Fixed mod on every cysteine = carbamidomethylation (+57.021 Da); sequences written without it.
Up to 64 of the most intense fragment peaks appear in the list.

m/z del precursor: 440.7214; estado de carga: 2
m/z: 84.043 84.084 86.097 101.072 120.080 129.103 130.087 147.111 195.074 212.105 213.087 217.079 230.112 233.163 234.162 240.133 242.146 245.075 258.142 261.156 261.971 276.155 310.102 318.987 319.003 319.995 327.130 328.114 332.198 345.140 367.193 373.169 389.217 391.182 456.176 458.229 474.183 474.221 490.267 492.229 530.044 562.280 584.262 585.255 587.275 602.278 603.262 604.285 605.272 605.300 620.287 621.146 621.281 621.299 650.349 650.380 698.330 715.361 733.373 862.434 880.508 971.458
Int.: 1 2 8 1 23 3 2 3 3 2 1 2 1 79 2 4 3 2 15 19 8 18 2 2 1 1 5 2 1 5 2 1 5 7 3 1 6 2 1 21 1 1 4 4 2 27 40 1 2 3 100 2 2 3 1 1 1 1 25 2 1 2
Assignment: FIQTDEK
Estimated confidence: very high, 99%
Next best: -
Modified residues: none | Monoisotopic mass: 879.4338 Da | Mass error: -6.3 ppm | Explained intensity: 86% | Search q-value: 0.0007 | Neutral mass: 879.428 Da | Order not shown by the fragments: none
Annotated peaks: 84.043 = E-H2O immonium, 86.097 = L/I immonium, 101.072 = Q immonium, 120.080 = F immonium, 129.103 = y1-H2O, 130.087 = y1-NH3, 147.111 = y1, 217.079 = int(TD), 230.112 = int(QT), 233.163 = a2, 245.075 = int(DE), 258.142 = y2-H2O, 261.156 = b2, 276.155 = y2, 327.130 = int(QTD-H2O), 345.140 = int(QTD), 367.193 = y6²⁺, 373.169 = y3-H2O, 389.217 = b3, 391.182 = y3, 474.183 = int(QTDE), 474.221 = y4-H2O, 490.267 = b4, 492.229 = y4, 587.275 = b5-H2O, 602.278 = y5-H2O, 603.262 = y5-NH3, 605.300 = b5, 620.287 = y5, 715.361 = y6-H2O, 733.373 = y6

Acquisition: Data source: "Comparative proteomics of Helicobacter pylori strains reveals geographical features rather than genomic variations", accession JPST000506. Sample conditions: organism: Helicobacter pylori. The proteins underwent trypsin digestion.